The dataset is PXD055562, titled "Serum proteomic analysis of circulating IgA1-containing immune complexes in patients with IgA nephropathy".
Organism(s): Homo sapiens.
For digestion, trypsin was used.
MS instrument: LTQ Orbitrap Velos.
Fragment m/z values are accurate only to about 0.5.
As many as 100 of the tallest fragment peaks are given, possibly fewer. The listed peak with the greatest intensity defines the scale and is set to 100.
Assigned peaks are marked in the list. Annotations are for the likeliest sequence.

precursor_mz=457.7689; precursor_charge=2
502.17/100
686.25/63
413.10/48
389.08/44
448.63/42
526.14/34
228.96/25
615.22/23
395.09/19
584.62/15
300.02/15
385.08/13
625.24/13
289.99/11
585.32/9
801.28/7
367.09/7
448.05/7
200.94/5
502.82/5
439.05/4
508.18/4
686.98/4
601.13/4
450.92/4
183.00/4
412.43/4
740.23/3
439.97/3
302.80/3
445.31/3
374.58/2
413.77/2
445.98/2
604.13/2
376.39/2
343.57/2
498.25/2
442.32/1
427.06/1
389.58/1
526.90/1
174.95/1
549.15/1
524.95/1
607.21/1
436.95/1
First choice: unknown
Neutral mass: 913.523 Da